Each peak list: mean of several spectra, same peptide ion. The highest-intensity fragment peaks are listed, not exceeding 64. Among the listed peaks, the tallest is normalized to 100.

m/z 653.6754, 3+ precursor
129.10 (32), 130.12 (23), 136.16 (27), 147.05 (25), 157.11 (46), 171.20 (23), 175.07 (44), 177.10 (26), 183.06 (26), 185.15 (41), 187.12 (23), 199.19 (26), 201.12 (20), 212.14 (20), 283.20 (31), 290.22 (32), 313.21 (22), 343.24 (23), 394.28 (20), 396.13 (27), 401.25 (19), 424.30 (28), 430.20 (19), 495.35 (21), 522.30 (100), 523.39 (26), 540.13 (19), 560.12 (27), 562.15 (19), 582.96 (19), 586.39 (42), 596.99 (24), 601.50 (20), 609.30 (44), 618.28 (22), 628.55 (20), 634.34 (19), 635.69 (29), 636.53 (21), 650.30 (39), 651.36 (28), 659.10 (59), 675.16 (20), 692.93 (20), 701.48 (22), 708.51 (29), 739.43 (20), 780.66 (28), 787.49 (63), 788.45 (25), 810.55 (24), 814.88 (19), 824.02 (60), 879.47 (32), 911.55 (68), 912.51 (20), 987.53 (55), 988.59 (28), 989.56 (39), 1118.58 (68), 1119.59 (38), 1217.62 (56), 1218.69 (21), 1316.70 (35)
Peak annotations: 175.07 (y1 +R), 522.30 (y4 +PSY), 650.30 (y5 +Q), 787.49 (y6 +H), 394.28 (y6++), 987.53 (y8 +SI), 1118.58 (y9 +M), 560.12 (y9++), 1217.62 (y10 +V), 609.30 (y10++), 1316.70 (y11 +V), 659.10 (y11++), 708.51 (y12++ +V), 780.66 (y14++ +GS), 824.02 (y15++ +S), 185.15 (b2 +IA), 313.21 (b3 +Q), 157.11 (a2 or y1-H2O), 136.16 (Imm-Y), 523.39 (y4 isotope), 788.45 (y6 isotope), 988.59 (y8 isotope), 1119.59 (y9 isotope), 1218.69 (y10 isotope)
Call: IAQSGSVVVMSIHQPSYR, near certain
PTMs: none
Intensity explained: 50%
Residues whose order the peaks leave open: I1-A2, G5-S6, S11-I12, P15-Y17

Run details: Origin (species): Zea mays. The peptide ions were fragmented by HCD. Fragments were measured at unit resolution, so match them within 0.5 m/z.